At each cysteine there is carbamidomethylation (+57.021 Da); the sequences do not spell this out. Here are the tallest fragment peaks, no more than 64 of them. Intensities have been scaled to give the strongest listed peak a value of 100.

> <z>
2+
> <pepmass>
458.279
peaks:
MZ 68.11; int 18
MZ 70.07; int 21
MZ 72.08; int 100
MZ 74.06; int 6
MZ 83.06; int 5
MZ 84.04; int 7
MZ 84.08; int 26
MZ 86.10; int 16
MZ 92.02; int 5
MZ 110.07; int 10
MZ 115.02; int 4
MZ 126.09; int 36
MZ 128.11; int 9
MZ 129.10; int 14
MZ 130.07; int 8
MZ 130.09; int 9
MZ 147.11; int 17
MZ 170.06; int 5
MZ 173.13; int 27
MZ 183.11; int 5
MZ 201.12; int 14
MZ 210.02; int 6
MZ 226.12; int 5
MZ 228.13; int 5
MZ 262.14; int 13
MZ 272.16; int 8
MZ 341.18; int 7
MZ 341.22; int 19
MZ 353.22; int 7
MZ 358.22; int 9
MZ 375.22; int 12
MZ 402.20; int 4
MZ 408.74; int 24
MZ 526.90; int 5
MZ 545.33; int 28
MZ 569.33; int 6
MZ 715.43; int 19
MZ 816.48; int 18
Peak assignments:
y1	147.11
y2	262.14
y3	375.22
y5	545.33
y6	715.43
y6++	358.22
y7	816.48
y7++	408.74
b2	201.12
y1-H2O	129.10
y1-NH3	130.09
b2-H2O	183.11
b3-H2O	353.22
a2	173.13
K(+42.01)G internal	228.13
TK(+42.01) internal	272.16
K(+42.01)GL internal	341.22
imm V	72.08
imm T	74.06
imm K-NH3	84.08
imm L/I	86.10
imm K(ac)-NH3	126.09
Proposed peptide: VTK(+42.01)GLLDK (0.99)
Chemical formula: C41H74N10O13; Monoisotopic mass: 914.5437 Da; Matched intensity: 78%; Backbone bonds with an ion: 6 of 7; Residues whose order the peaks leave open: G4-L5

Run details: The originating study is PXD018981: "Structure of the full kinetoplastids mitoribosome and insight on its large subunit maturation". The study covers Leishmania tarentolae and Trypanosoma cruzi cruzi. The spectra were recorded on Q Exactive.